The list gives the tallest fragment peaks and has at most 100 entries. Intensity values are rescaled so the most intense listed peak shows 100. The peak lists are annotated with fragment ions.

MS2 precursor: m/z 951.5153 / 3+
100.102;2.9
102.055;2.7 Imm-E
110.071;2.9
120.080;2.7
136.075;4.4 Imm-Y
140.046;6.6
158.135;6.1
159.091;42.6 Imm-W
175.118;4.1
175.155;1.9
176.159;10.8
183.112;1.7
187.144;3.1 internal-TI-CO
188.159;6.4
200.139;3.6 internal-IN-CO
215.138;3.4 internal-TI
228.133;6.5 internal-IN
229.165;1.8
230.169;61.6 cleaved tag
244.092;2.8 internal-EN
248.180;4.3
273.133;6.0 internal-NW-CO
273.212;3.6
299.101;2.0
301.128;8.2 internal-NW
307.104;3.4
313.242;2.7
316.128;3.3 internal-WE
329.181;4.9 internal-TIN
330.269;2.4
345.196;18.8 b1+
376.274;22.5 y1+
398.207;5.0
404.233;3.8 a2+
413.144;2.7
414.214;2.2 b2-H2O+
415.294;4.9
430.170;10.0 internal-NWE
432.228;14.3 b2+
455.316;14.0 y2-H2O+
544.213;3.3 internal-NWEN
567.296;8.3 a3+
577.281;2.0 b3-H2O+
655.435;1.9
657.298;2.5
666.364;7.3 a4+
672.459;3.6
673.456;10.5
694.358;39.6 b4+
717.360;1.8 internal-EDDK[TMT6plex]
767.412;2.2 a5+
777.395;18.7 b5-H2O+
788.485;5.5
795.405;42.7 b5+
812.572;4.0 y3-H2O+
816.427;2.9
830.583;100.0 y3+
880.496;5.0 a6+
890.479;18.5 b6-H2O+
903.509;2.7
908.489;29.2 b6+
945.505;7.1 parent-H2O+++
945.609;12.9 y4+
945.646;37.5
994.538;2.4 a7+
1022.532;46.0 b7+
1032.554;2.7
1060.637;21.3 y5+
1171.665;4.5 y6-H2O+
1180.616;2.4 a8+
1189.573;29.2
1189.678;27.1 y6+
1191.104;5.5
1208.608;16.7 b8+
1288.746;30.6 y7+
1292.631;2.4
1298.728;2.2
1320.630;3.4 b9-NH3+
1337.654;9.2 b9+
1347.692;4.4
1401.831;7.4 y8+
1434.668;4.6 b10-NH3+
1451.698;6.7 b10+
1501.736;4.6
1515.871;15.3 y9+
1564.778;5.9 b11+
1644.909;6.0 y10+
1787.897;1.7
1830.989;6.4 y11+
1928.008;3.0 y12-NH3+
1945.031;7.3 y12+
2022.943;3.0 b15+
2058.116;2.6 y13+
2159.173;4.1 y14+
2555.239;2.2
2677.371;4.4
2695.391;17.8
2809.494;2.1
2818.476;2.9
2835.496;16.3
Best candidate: [TMT6plex]-DSYVTINWENIVEDDK[TMT6plex]PK[TMT6plex] (very high, 99%)
PTMs: a TMT 6/10/11-plex tag on the N-terminus, a TMT 6/10/11-plex tag on K16 and a TMT 6/10/11-plex tag on K18; Monoisotopic mass: 2851.5212 Da; Explained intensity: 76%; Backbone bonds with an ion: 15 of 17; Protein match: Metalloendopeptidase (NEMVEDRAFT_v1g83267, A7RIX1); Protein positions: 17-34; Observed mass: 2851.524 Da; Order not shown by the fragments: Y3-V4, K16-P17

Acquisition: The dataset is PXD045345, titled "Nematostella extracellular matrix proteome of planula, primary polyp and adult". The analysed material came from Nematostella vectensis. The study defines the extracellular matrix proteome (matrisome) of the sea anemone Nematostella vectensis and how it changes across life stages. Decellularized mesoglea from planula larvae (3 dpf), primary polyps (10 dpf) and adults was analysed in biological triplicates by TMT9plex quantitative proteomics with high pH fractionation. The sample: material: decellularized mesoglea (extracellular matrix). Proteins were cut into peptides with trypsin. The experiment used Q Exactive as its mass spectrometer.